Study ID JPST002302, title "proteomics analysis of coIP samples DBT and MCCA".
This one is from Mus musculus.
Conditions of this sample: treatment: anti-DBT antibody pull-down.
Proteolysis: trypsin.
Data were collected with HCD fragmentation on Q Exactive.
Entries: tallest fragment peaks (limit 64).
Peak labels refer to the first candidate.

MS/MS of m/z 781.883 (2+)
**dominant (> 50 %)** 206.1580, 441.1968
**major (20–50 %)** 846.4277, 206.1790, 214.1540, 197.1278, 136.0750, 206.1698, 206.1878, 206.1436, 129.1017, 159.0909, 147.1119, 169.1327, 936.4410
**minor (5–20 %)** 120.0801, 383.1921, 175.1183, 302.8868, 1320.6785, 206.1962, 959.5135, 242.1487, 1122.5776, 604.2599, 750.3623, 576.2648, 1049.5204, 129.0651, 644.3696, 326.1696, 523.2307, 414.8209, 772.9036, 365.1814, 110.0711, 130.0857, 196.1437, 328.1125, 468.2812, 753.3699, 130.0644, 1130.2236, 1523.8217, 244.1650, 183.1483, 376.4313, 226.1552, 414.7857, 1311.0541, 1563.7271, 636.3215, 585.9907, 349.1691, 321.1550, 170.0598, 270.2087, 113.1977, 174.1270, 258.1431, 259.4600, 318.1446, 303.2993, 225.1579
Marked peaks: 175.1183: y1, 644.3696: y5, 846.4277: y7, 959.5135: y8, 1122.5776: y9, 197.1278: b2, 326.1696: b3, 441.1968: b4, 604.2599: b5, 169.1327: a2, 576.2648: a5, 136.0750: immonium Y
Assignment: [Delta:H(2)C(2)]-IGEDYISDLDQLR - very likely
PTMs: an acetaldehyde adduct on the N-terminus; Matched intensity: 26%; Backbone bonds with an ion: 7 of 12; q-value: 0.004; Measured neutral mass: 1561.751 Da; Order taken from the database: I1-G2, S7-D8, L9-L12